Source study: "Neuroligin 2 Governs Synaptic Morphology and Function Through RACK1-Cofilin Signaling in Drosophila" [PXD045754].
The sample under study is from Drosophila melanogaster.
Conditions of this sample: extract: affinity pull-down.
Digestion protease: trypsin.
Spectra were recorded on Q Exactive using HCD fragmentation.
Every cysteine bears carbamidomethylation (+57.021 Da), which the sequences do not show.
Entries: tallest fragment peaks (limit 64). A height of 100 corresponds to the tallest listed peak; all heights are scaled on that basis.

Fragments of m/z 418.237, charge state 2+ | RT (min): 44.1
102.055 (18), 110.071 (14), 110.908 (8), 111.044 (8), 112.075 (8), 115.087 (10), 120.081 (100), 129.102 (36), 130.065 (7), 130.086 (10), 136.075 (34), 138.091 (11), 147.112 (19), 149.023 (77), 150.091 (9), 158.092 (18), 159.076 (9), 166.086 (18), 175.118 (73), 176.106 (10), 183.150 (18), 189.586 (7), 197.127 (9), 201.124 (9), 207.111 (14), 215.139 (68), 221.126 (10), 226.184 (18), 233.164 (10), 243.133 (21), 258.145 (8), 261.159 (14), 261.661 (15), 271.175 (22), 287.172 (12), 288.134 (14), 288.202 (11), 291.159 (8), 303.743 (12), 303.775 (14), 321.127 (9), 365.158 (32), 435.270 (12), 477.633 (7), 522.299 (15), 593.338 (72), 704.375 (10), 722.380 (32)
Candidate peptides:
- LEASFLR, 99%
Mods: none
Formula: C38H62N10O11
Calculated monoisotopic mass: 834.4600 Da
Matched intensity: 51%
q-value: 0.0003
Protein: LD30995p (Dmel\CG10098, Q9VI64)
Marked peaks:
175.118	y1 +R
288.202	y2 +L
435.270	y3 +F
522.299	y4 +S
593.338	y5 +A
722.380	y6 +E
243.133	b2 +LE
158.092	y1-NH3
271.175	y2-NH3
704.375	y6-H2O
215.139	a2
159.076	AS internal
233.164	FL-CO internal
261.159	FL internal
102.055	imm(E)
120.081	imm(F)